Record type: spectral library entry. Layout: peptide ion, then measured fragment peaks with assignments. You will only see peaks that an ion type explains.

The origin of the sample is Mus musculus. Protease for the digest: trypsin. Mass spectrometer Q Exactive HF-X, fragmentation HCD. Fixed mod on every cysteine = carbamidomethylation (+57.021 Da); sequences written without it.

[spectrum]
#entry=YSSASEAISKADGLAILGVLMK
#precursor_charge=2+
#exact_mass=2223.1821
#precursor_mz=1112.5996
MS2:
> 129.102 369 <y1-H2O>
> 136.076 200 <immonium Y>
> 147.113 306 <y1>
> 278.154 397 <y2>
> 391.239 699 <y3>
> 539.263 517 <b11-H2O++>
> 547.328 692 <y5>
> 660.414 624 <y6>
> 678.273 269 <b7-H2O>
> 696.284 407 <b7>
> 726.354 243 <b15++>
> 791.357 222 <b8-H2O>
> 809.365 320 <b8>
> 844.530 229 <y8>
> 867.946 196 <b18++>
> 908.511 251 <y18++>
> 987.552 261 <y20++>
> 1014.640 501 <y10>
> 1095.528 268 <b11>
> 1103.590 399 <parent-H2O++>
> 1129.665 357 <y11>
> 1200.704 753 <y12>
> 1210.552 370 <b12>
> 1328.808 363 <y13>
> 1415.834 1000 <y14>
> 1528.914 278 <y15>
Conf.: very strong, 99%

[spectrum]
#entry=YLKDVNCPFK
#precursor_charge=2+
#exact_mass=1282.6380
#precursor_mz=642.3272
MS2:
> 120.081 249 <immonium F>
> 129.102 1000 <y1-H2O>
> 130.087 118 <y1-NH3>
> 136.076 846 <immonium Y>
> 147.113 272 <y1>
> 242.187 124 <int. LK>
> 249.160 608 <a2>
> 277.154 140 <b2>
> 391.235 190 <y3>
> 495.743 133 <b8++>
> 504.253 549 <y8++>
> 560.796 222 <y9++>
> 665.315 129 <y5>
> 764.376 207 <y6>
> 879.403 583 <y7>
> 1007.497 497 <y8>
Conf.: very strong, 99%

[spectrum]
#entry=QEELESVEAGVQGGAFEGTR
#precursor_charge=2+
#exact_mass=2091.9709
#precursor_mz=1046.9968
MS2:
> 175.120 130 <y1>
> 241.081 206 <b2-NH3>
> 243.134 174 <int. EL>
> 258.109 312 <b2>
> 333.188 336 <y3>
> 369.139 160 <b3-H2O>
> 370.124 314 <b3-NH3>
> 387.150 466 <b3>
> 462.232 124 <y4>
> 482.226 142 <b4-H2O>
> 483.209 377 <b4-NH3>
> 500.235 185 <b4>
> 609.302 217 <y5>
> 611.267 143 <b5-H2O>
> 612.254 221 <b5-NH3>
> 629.274 214 <b5>
> 698.295 139 <b6-H2O>
> 699.290 115 <b6-NH3>
> 737.361 144 <y7>
> 794.381 633 <y8>
> 922.437 667 <y9>
> 1021.509 230 <y10>
> 1037.988 567 <parent-H2O++>
> 1078.528 1000 <y11>
> 1149.565 760 <y12>
> 1278.608 980 <y13>
> 1377.671 235 <y14>
> 1464.709 453 <y15>
> 1593.746 182 <y16>
Conf.: very strong, 99%

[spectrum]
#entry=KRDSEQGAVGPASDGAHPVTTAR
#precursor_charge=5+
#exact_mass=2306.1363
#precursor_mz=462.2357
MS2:
> 101.072 123 <immonium Q>
> 102.055 159 <immonium E>
> 110.072 375 <immonium H>
> 129.103 432 <int. VG-CO>
> 157.097 238 <int. VG>
> 175.119 110 <y1>
> 322.689 116 <y6++>
> 391.216 271 <y7++>
> 401.198 153 <b7++>
> 427.219 229 <y13+++>
> 428.203 172 <b8-NH3++>
> 436.715 386 <b8++>
> 448.253 166 <y4>
> 455.249 337 <y9++>
> 486.247 144 <b9++>
> 512.763 225 <y10++>
> 514.760 944 <b10++>
> 556.277 753 <y11++>
> 582.792 121 <y12-H2O++>
> 591.797 438 <y12++>
> 644.373 1000 <y6>
Conf.: very strong, 99%